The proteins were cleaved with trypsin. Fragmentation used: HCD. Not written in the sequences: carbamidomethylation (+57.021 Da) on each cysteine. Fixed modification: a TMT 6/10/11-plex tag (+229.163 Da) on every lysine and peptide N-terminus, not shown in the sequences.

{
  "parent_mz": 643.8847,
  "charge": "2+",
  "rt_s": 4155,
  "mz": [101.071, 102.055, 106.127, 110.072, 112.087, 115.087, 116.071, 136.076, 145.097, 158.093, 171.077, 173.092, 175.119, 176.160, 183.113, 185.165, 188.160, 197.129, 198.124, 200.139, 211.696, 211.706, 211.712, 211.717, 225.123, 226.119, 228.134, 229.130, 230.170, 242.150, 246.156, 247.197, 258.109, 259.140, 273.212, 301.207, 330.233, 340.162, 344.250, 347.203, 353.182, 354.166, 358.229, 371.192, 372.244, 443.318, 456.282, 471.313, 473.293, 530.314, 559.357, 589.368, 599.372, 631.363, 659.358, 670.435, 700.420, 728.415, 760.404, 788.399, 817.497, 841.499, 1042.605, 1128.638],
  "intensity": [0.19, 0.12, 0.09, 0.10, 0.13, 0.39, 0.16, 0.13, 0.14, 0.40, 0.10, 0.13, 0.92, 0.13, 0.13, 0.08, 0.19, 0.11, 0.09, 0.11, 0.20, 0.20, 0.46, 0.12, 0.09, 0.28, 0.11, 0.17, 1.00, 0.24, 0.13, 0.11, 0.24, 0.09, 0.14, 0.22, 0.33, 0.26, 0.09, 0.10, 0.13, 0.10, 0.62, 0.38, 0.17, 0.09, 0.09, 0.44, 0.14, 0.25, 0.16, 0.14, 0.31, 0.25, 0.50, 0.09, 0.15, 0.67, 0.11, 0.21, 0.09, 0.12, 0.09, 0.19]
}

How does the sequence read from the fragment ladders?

The neutral mass calculated from the precursor m/z 643.8847 and charge 2+ is 1285.755 Da.

y series from the C-terminal end, starting value H2O + H+ (19.018):
y1 175.119: +156.101 = R
y2 246.156: +71.037 = A
y3 347.203: +101.047 = T
y5 559.357: +212.154 = possibly L/I + V
Final y -> MH+: 727.41 = a gap, not read here

Take a proton (1.007) as the start and read the b series from the N-terminus:
b1 358.229: +357.222 = Q with the terminal +229.16
b2 471.313: +113.084 = L/I
b3 599.372: +128.059 = Q
b4 728.415: +129.043 = E
b5 841.499: +113.084 = L/I

Between the cleavages of b 841.499 and y 347.203, by the precursor mass: 99.07 = V

matched_peptide = QLQEIVTAR; calculated_mass = 1285.756 Da. Caveat: nothing in these steps tells L from I.

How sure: firm
Labelled peaks:
* 175.119 = y1 +R
* 246.156 = y2 +A
* 347.203 = y3 +T
* 559.357 = y5 +IV
* 358.229 = b1 +Q
* 471.313 = b2 +L
* 599.372 = b3 +Q
* 728.415 = b4 +E
* 841.499 = b5 +I
* 158.093 = y1-NH3
* 229.130 = y2-NH3
* 330.233 = a1
* 443.318 = a2
* 700.420 = a4
* 353.182 = LQE-H2O internal
* 371.192 = LQE internal
* 101.071 = Q immonium
* 102.055 = E immonium
* 112.087 = R-NH3 immonium
* 230.170 = intact tag